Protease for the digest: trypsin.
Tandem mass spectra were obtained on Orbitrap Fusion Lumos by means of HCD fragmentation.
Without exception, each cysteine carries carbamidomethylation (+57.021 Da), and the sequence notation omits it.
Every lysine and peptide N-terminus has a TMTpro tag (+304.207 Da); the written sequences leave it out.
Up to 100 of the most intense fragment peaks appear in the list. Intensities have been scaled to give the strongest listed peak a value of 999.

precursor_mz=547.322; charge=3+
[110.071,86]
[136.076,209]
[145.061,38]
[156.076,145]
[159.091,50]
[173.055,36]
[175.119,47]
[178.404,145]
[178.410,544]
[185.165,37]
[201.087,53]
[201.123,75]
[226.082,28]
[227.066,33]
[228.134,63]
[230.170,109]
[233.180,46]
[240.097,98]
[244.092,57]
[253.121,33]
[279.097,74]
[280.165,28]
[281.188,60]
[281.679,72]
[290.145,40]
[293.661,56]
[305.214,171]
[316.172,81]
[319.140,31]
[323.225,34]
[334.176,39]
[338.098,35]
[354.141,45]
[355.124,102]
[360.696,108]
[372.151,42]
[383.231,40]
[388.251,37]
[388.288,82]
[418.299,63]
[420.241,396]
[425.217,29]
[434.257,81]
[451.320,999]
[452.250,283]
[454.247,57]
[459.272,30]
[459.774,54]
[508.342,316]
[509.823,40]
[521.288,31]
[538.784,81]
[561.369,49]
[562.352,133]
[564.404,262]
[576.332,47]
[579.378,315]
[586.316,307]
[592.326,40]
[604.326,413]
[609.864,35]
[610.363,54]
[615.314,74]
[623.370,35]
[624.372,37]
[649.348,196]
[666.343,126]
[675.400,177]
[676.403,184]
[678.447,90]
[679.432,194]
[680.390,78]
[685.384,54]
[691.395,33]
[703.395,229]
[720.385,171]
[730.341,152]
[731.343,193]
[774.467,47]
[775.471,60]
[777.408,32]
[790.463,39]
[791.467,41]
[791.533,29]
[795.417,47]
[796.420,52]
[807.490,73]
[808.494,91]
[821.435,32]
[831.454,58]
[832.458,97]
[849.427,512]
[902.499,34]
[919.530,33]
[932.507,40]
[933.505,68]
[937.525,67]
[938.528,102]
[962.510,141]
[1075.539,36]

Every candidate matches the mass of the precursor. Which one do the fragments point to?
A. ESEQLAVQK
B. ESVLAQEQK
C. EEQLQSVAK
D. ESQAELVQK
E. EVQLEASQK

Candidate D. Per candidate, the matched b and y ions number 6 for A, 4 for B, 3 for C, 10 for D and 4 for E.

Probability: 99%
Fragment ions: 451.320 y1+ | 849.427 b5+ | 579.378 y2+ | 649.348 b3+ | 720.385 b4+ | 305.214 intact tag | 962.510 b6+ | 562.352 y2-NH3+ | 678.447 y3+ | 434.257 b1+ | 281.679 y2-NH3++ | 561.369 y2-H2O+ | 821.435 a5+ | 521.288 b2+ | 791.533 y4+